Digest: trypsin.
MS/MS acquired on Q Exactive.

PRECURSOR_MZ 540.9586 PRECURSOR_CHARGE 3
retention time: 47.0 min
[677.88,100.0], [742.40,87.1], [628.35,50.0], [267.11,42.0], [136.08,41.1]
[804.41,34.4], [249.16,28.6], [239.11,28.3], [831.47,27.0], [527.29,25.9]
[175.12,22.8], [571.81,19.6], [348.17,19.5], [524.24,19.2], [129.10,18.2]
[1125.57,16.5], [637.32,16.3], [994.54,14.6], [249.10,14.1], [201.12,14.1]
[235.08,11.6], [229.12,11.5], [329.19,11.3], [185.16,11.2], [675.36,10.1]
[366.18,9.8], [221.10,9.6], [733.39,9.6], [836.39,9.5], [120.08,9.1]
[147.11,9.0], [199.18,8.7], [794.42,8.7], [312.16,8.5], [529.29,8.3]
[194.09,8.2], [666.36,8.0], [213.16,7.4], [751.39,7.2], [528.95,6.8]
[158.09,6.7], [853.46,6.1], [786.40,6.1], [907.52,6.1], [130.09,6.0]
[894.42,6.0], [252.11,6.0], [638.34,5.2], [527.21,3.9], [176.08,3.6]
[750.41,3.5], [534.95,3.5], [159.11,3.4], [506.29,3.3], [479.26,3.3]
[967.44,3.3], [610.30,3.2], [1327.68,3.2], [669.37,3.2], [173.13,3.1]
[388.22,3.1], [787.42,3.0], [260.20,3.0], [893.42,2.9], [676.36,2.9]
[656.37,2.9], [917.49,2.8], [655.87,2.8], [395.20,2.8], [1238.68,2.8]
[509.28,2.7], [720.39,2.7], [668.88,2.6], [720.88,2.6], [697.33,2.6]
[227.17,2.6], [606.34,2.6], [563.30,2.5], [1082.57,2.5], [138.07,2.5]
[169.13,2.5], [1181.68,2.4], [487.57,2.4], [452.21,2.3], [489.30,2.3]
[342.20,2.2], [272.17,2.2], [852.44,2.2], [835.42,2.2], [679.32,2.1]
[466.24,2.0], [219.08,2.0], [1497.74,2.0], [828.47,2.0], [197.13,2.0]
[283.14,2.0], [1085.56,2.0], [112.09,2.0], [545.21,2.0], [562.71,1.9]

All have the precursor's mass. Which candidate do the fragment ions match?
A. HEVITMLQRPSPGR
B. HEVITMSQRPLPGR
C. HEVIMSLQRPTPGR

Option C.

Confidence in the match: 0.99
Ions assigned: 677.88 = y12++ | 742.40 = y13++ | 628.35 = y11++ | 267.11 = b2 | 239.11 = a2 | 527.29 = y5 | 175.12 = y1 | 571.81 = y10++ | 348.17 = b3-H2O | 1125.57 = y10-NH3 | 994.54 = y9-NH3 | 249.10 = b2-H2O | 201.12 = SL internal | 229.12 = EV internal | 329.19 = y3 | 185.16 = VI-CO internal | 366.18 = b3 | 733.39 = y13-H2O++ | 794.42 = y7-NH3 | 312.16 = y3-NH3 | 666.36 = y6-NH3 | 213.16 = VI internal | 158.09 = y1-NH3 | 907.52 = y8-NH3 | 534.95 = precursor-H2O+++ | 506.29 = y9++ | 479.26 = b4 | 610.30 = b5 | 669.37 = y12-NH3++ | 173.13 = SL-CO internal | 509.28 = y5-H2O | 668.88 = y12-H2O++ | 697.33 = b6 | 563.30 = y10-NH3++ | 342.20 = y6++ | 679.32 = b6-H2O | 219.08 = MS internal | 112.09 = immonium R-NH3